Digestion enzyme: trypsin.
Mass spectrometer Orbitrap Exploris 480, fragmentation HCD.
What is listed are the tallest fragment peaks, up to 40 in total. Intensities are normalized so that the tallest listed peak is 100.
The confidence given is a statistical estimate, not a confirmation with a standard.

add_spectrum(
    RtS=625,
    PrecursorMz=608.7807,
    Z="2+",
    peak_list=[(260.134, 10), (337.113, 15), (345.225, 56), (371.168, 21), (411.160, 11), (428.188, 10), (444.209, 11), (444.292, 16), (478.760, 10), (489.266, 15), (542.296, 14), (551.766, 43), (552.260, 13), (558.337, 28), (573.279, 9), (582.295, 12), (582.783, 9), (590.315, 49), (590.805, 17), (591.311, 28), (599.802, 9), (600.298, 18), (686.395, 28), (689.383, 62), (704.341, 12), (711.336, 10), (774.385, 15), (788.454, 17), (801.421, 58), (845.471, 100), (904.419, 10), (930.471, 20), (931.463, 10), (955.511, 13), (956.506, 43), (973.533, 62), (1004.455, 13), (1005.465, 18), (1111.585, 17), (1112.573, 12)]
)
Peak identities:
y7 801.421
y3 345.225
y6 686.395
y5 558.337
y8 930.471
y4 444.292
Putative peptide: GDNEDQNVGIR
Estimated confidence: 0.99
Modified residues: none
Precursor error: -0.9 ppm
Share of listed intensity explained: 22%
Observed mass: 1215.547 Da
Looks chimeric with: NQQGVVTNEVK, charge 2, m/z 608.32; its peaks: b3 371.168, b4 428.188, y4 489.266, y5 590.315, y6 689.383, y7 788.454, y8 845.471, y9 973.533